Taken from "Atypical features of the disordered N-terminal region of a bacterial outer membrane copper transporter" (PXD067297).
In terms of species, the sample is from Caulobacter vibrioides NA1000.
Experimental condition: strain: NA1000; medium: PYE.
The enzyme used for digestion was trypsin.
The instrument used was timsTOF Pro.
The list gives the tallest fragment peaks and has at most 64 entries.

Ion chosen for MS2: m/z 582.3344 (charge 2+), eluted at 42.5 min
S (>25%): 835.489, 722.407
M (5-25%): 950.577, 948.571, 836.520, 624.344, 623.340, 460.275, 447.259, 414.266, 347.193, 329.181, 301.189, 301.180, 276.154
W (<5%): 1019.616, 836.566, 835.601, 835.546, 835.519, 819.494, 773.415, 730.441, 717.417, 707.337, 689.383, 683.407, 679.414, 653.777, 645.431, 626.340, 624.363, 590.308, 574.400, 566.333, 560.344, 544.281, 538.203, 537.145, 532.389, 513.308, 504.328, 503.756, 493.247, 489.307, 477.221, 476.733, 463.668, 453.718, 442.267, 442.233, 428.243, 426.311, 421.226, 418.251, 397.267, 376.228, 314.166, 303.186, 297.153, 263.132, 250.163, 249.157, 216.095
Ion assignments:
m/z 276.154: y_2 +EK
m/z 347.193: y_3 +A
m/z 460.275: y_4 +L
m/z 623.340: y_5 +Y
m/z 722.407: y_6 +V
m/z 835.489: y_7 +L
m/z 418.251: y_7++
m/z 948.571: y_8 +I
m/z 1019.616: y_9 +A
m/z 216.095: b_3 +SGA
m/z 329.181: b_4 +I
m/z 442.267: b_5 +L
m/z 447.259: internal VYLA
m/z 489.307: internal ILVY
Leading candidate: SGAILVYLAEK (confidence 99%)
PTMs: none
Molecular formula: C54H90N12O16
Monoisotopic mass: 1162.6598 Da
Mass error: -4.7 ppm
Bond coverage: 8 of 10
Protein match: Glutathione S-transferase (CCNA_01376, A0A0H3C976)
Residues: 90-100
Stretches of unproven order: S1-G2, E10-K11